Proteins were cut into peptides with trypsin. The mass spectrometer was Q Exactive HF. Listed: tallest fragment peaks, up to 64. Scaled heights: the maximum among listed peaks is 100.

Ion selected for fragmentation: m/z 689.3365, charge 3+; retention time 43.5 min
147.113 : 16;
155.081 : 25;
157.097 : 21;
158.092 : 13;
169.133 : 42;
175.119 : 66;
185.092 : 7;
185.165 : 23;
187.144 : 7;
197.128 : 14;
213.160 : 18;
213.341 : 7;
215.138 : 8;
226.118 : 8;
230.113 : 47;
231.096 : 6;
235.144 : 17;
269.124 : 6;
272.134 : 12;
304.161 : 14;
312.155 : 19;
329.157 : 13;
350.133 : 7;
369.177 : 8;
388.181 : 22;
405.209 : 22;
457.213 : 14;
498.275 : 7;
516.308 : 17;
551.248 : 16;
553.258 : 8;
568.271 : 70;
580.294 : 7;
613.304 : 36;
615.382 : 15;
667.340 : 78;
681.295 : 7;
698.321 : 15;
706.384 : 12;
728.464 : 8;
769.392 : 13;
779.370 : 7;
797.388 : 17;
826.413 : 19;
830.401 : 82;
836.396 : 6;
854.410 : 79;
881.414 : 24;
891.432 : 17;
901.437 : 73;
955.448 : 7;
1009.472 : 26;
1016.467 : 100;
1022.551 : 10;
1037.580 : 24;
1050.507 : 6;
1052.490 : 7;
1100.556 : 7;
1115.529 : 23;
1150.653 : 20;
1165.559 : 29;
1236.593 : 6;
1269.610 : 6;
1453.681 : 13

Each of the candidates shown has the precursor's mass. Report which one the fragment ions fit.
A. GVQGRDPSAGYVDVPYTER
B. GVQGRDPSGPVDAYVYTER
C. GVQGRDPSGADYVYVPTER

GVQGRDPSGPVDAYVYTER (B).

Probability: 0.99
Fragment annotation:
- 175.119: y1
- 304.161: y2
- 405.209: y3
- 568.271: y4
- 667.340: y5
- 830.401: y6
- 901.437: y7
- 1016.467: y8
- 1115.529: y9
- 1269.610: y11
- 1453.681: y13
- 891.432: y16²⁺
- 955.448: y17²⁺
- 157.097: b2
- 498.275: b5
- 613.304: b6
- 797.388: b8
- 854.410: b9
- 1165.559: b12
- 1236.593: b13
- 158.092: y1-NH3
- 388.181: y3-NH3
- 551.248: y4-NH3
- 779.370: b8-H2O
- 836.396: b9-H2O
- 769.392: a8
- 826.413: a9
- 155.081: int(GP)
- 169.133: int(PV-CO)
- 185.092: int(PS)
- 197.128: int(PV)
- 231.096: int(TE)
- 272.134: int(RD)
- 312.155: int(PVD)
- 329.157: int(GRD)
- 350.133: int(DAY)
- 369.177: int(GPVD)
- 457.213: int(QGRD)
- 553.258: int(PSGPVD)